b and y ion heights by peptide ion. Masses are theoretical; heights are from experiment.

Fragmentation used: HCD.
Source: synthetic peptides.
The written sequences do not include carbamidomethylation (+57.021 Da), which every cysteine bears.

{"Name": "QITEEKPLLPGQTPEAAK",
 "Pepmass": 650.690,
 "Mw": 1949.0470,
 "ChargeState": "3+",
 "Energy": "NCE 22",
 "peaks": [[147.1128, 2, "y1"], [218.1499, 1, "y2"], [242.1499, 9, "b2"], [258.1448, 2, "y5^2"], [289.1870, 1, "y3"], [308.6687, 1, "y6^2"], [449.7351, 100, "y9^2"], [472.2402, 1, "b4"], [506.2771, 4, "y10^2"], [515.2824, 4, "y5"], [526.8030, 8, "b9^2"], [601.2828, 2, "b5"], [611.3455, 1, "y12^2"], [616.3301, 4, "y6"], [675.3930, 1, "y13^2"], [729.3777, 1, "b6"], [739.9143, 3, "y14^2"], [744.3887, 3, "y7"], [801.4101, 6, "y8"], [804.4356, 3, "y15^2"], [854.9594, 29, "y16^2"], [898.4629, 31, "y9"], [911.5015, 1, "y17^2"], [1052.5986, 7, "b9"], [1221.6837, 1, "y12"]]}

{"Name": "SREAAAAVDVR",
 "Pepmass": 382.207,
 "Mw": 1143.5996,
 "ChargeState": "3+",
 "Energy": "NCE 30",
 "peaks": [[175.1190, 14, "y1"], [187.0951, 1, "b3^2"], [222.6137, 1, "b4^2"], [244.1404, 7, "b2"], [244.6450, 3, "y4^2"], [258.1323, 1, "b5^2"], [274.1874, 100, "y2"], [280.1635, 2, "y5^2"], [293.6508, 1, "b6^2"], [373.1830, 7, "b3"], [389.2143, 45, "y3"], [444.2201, 19, "b4"], [488.2827, 24, "y4"], [515.2573, 43, "b5"], [559.3198, 27, "y5"], [586.2944, 46, "b6"], [630.3569, 12, "y6"], [657.3315, 27, "b7"]]}

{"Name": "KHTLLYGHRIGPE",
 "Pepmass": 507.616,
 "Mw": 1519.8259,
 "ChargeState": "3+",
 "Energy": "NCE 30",
 "peaks": [[148.0604, 3, "y1"], [240.6501, 1, "b4^2"], [245.1132, 22, "y2"], [266.1612, 14, "b2"], [297.1921, 3, "b5^2"], [302.1347, 12, "y3"], [354.6930, 26, "y6^2"], [367.2088, 3, "b3"], [378.7238, 3, "b6^2"], [383.2037, 20, "y7^2"], [407.2345, 1, "b7^2"], [415.2187, 5, "y4"], [464.7354, 24, "y8^2"], [475.7640, 3, "b8^2"], [480.2929, 6, "b4"], [521.2775, 18, "y9^2"], [553.8145, 8, "b9^2"], [571.3198, 23, "y5"], [577.8195, 10, "y10^2"], [593.3770, 9, "b5"], [610.3566, 3, "b10^2"], [628.3433, 63, "y11^2"], [638.8673, 18, "b11^2"], [696.8727, 100, "y12^2"], [708.3787, 20, "y6"], [756.4403, 2, "b6"], [765.4002, 47, "y7"], [813.4617, 4, "b7"], [928.4636, 26, "y8"], [1041.5476, 9, "y9"], [1154.6317, 8, "y10"], [1255.6793, 3, "y11"]]}

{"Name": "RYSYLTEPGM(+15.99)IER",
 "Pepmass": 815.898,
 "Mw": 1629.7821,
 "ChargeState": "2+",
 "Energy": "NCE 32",
 "peaks": [[175.1190, 5, "y1"], [304.1616, 1, "y2"], [320.1717, 1, "b2"], [407.2037, 1, "b3"], [417.2456, 1, "y3"], [570.2671, 1, "b4"], [683.3511, 1, "b5"], [718.3552, 4, "y6"], [784.3988, 100, "b6"], [913.4414, 10, "b7"], [948.4455, 1, "y8"], [1061.5295, 1, "y9"], [1067.5156, 1, "b9"], [1214.5510, 1, "b10"], [1456.6777, 1, "b12"], [1474.6882, 1, "y12"]]}

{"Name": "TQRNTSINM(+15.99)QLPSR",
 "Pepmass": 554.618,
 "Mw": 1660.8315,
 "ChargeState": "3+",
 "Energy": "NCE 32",
 "peaks": [[175.1190, 11, "y1"], [180.1055, 6, "y3^2"], [230.1135, 4, "b2"], [236.6475, 1, "y4^2"], [262.1510, 5, "y2"], [300.6768, 1, "y5^2"], [301.1562, 3, "b5^2"], [344.6723, 6, "b6^2"], [359.2037, 100, "y3"], [374.1945, 5, "y6^2"], [386.2146, 2, "b3"], [401.2143, 2, "b7^2"], [431.2160, 4, "y7^2"], [458.2358, 5, "b8^2"], [472.2878, 39, "y4"], [487.7580, 1, "y8^2"], [500.2576, 12, "b4"], [531.2740, 1, "y9^2"], [531.7535, 14, "b9^2"], [595.7828, 1, "b10^2"], [600.3464, 33, "y5"], [652.3248, 2, "b11^2"], [688.3373, 32, "b6"], [716.8699, 3, "y12^2"], [747.3818, 11, "y6"], [780.8992, 1, "y13^2"], [801.4213, 26, "b7"], [861.4247, 14, "y7"], [915.4643, 12, "b8"], [974.5088, 1, "y8"], [1062.4996, 3, "b9"], [1162.5885, 1, "y10"], [1190.5582, 1, "b10"]]}

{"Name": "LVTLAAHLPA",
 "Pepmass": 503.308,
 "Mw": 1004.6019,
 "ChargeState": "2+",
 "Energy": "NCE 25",
 "peaks": [[187.1077, 46, "y2"], [213.1598, 64, "b2"], [314.2074, 18, "b3"], [397.2320, 20, "y8^2"], [437.2507, 10, "y4"], [508.2878, 11, "y5"], [579.3250, 33, "y6"], [692.4090, 16, "y7"], [706.4246, 13, "b7"], [793.4567, 100, "y8"], [819.5087, 17, "b8"]]}

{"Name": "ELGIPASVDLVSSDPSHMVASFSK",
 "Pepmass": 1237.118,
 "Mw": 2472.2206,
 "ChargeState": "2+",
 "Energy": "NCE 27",
 "peaks": [[234.1448, 2, "y2"], [300.1554, 27, "b3"], [381.2133, 6, "y3"], [413.2395, 11, "b4"], [468.2453, 11, "y4"], [539.2824, 10, "y5"], [581.3293, 5, "b6"], [767.4298, 6, "b8"], [769.3913, 6, "y7"], [882.4567, 5, "b9"], [995.5408, 6, "b10"], [1031.0015, 100, "y20^2"], [1087.5436, 5, "y21^2"], [1090.5350, 38, "y10"], [1094.6093, 4, "b11"], [1116.0543, 9, "y22^2"], [1164.0648, 3, "b23^2"], [1172.5963, 5, "y23^2"], [1205.5619, 13, "y11"], [1292.5940, 10, "y12"], [1379.6260, 34, "y13"], [1383.7002, 5, "b14"], [1478.6945, 9, "y14"], [1591.7784, 5, "y15"], [1706.8054, 11, "y16"], [1805.8738, 4, "y17"], [1892.9059, 5, "y18"]]}

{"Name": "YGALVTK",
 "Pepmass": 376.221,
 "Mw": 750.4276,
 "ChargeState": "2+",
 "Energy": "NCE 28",
 "peaks": [[147.1128, 7, "y1"], [221.0921, 19, "b2"], [248.1605, 29, "y2"], [292.1292, 8, "b3"], [347.2289, 13, "y3"], [405.2133, 2, "b4"], [460.3130, 10, "y4"], [504.2816, 1, "b5"], [531.3501, 24, "y5"], [588.3715, 100, "y6"]]}

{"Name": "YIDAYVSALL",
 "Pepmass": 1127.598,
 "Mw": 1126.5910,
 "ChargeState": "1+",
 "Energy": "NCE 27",
 "peaks": [[245.1860, 5, "y2"], [277.1547, 9, "b2"], [392.1816, 26, "b3"], [463.2187, 60, "b4"], [502.3235, 11, "y5"], [626.2820, 76, "b5"], [665.3868, 7, "y6"], [725.3505, 68, "b6"], [812.3825, 32, "b7"], [883.4196, 100, "b8"], [996.5037, 54, "b9"]]}